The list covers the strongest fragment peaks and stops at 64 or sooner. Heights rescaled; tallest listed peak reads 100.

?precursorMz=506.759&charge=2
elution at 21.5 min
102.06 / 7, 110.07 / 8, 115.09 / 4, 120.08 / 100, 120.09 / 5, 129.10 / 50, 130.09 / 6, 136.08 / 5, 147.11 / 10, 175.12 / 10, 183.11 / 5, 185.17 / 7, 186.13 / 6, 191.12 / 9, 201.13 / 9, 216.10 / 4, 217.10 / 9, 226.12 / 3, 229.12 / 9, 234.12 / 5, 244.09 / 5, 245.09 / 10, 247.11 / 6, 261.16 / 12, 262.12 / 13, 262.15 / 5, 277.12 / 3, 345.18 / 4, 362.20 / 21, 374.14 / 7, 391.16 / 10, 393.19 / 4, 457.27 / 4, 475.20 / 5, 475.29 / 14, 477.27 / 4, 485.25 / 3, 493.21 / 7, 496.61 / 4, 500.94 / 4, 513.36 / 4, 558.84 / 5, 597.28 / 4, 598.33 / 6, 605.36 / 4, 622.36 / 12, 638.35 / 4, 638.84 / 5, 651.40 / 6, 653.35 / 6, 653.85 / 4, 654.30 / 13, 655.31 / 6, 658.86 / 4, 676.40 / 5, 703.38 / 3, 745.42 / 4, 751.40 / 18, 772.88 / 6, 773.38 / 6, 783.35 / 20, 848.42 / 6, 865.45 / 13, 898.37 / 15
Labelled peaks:
y(1): 147.11
y(2): 261.16
y(3): 362.20
y(4): 475.29
y(5): 622.36
y(6): 751.40
y(7): 865.45
b(2): 262.12
b(3): 391.16
y(1)-H2O: 129.10
y(1)-NH3: 130.09
y(3)-NH3: 345.18
y(7)-NH3: 848.42
b(2)-NH3: 245.09
b(3)-NH3: 374.14
a(2): 234.12
TN internal: 216.10
NE internal: 244.09
EF internal: 277.12
immonium E: 102.06
immonium F: 120.08
Possible peptides: {"FNEFITNK": "99%"}
Elemental formula: C47H69N11O14 | Calculated monoisotopic mass: 1011.5025 Da | Intensity explained: 56% | Bond coverage: 7 of 7 | Neutral mass: 1011.503 Da | Residues the ladder does not order: none

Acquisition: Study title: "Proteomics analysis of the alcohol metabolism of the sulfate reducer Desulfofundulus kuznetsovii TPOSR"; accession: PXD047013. Taxonomy: Desulfofundulus sp. TPOSR. The protease used was trypsin. Peptides were fragmented with HCD and the spectra were recorded on Orbitrap Exploris 480.